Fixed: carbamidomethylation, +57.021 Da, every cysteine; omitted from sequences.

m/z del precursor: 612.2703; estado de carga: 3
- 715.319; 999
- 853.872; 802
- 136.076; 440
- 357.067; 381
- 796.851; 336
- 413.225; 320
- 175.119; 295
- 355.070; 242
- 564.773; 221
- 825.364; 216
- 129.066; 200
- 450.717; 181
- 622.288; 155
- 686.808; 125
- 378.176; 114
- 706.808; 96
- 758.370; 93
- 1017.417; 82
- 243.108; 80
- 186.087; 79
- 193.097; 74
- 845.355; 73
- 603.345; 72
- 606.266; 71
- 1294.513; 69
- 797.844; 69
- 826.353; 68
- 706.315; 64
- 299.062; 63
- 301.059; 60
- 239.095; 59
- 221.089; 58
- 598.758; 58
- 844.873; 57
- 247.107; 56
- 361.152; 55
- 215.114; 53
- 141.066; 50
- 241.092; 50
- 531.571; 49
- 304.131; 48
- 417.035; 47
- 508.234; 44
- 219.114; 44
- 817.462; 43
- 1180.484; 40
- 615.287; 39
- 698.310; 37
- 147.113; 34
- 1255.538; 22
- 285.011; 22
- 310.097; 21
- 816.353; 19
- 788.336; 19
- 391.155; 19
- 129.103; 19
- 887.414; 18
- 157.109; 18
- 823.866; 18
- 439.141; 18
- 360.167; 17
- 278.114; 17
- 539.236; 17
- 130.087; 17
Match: GAGGYGEDLDRESDTHR
Confidence: near certain, 99%
Not ruled out: none
Modified residues: none
Formula: C73H111N25O31
Calculated mass: 1833.7878 Da
Protein match: FHA domain-containing protein (FRAAL6520, Q0RBP1)
Position in protein: 269-285
Species: Frankia alni
Stretches of unproven order: G1-A2, R11-E12, S13-D14, T15-H16
Ion assignments:
129.07 → b2
136.08 → Y immonium
157.11 → y1-H2O
175.12 → y1
186.09 → b3
215.11 → a4
243.11 → b4
278.11 → int. GGY
413.23 → y3
450.72 → y7²⁺
508.23 → y8²⁺
564.77 → y9²⁺
606.27 → precursor-H2O³⁺
615.29 → y5
622.29 → y10²⁺
686.81 → y11²⁺
706.32 → y12-H2O²⁺
706.81 → y12-NH3²⁺
715.32 → y12²⁺
788.34 → y13-NH3²⁺
796.85 → y13²⁺
816.35 → y14-H2O²⁺
825.36 → y14²⁺
844.87 → y15-H2O²⁺
845.36 → y15-NH3²⁺
853.87 → y15²⁺

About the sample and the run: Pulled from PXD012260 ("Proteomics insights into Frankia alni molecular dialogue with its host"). organism=Frankia alni ACN14a. Recorded for this sample: strain: ACN14a. Cleaved with trypsin. Mass spectrometer used: Q Exactive.